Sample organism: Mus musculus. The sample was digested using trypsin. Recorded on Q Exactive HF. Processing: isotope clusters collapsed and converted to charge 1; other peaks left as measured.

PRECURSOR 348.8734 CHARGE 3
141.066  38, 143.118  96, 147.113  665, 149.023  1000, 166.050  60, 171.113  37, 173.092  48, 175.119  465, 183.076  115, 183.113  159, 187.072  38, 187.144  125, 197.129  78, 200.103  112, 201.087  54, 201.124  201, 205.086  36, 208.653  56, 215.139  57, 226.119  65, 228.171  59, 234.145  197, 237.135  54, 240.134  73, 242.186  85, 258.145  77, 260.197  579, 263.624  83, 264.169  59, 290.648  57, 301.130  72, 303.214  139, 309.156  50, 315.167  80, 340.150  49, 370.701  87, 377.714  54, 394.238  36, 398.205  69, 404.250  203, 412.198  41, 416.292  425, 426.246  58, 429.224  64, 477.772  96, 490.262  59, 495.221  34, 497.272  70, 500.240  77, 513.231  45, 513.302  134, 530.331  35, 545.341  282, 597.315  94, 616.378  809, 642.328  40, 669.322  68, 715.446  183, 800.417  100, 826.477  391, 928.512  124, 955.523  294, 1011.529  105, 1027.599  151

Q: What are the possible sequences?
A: VKADTNGVIK (prob. 0.99)

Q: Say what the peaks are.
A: 147.113 y_1+; 260.197 y_2+; 530.331 y_5+; 228.171 b_2+; 258.145 b_5++; 315.167 b_6++; 242.186 y_2-H2O+; 513.302 y_5-NH3+; 800.417 y_8-NH3+; 928.512 y_9-NH3+; 497.272 b_5-H2O+; 669.322 b_7-NH3+

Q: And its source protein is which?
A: ATP-dependent RNA helicase DDX19A (Ddx19a, Q61655), residues 30 to 39.

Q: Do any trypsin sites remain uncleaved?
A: n = 1; after K2.

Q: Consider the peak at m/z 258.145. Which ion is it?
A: Ion: b_5++. m/z: 258.145. Corresponds to the first 5 residues (VKADT), charge 2+.